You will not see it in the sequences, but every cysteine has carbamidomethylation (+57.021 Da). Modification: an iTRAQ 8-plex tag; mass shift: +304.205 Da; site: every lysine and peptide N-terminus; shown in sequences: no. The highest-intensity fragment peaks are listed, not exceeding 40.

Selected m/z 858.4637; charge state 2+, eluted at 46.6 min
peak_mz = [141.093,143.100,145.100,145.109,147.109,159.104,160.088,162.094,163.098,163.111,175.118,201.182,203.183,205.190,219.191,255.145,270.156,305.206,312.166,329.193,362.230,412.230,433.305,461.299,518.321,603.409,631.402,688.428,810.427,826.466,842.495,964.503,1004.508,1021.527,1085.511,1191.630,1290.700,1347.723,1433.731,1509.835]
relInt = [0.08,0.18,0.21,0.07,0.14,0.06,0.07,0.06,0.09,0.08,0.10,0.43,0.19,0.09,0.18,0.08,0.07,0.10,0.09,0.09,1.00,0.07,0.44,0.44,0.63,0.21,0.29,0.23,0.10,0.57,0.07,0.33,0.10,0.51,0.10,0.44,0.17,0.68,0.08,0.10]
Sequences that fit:
1) GVGLGPGPM[+15.9949]GLMGPR: 0.65
2) GVGLGPGPMGLM[+15.9949]GPR: 0.35
The fragments leave the site open.
From protein: Collagen alpha-2(I) chain (COL1A2, P08123) | Residues: 85-99
Fragment matches for the leading candidate:
mz,ion
175.118,y1
329.193,y3
1085.511,y11
362.230,b1
461.299,b2
518.321,b3
631.402,b4
688.428,b5
842.495,b7
255.145,y2-NH3
312.166,y3-NH3
810.427,y8-CH4SO
433.305,a2
603.409,a4

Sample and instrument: Sample from Homo sapiens. Tissue ground in liquid nitrogen, extracted in SDS/DTT/Tris buffer at 95 °C with sonication, tryptic digestion, iTRAQ labelling, LC-MS/MS on a Q Exactive. The sample: material: uterosacral ligament connective tissue. Digestion enzyme: trypsin. Measurements were performed with Q Exactive as the instrument.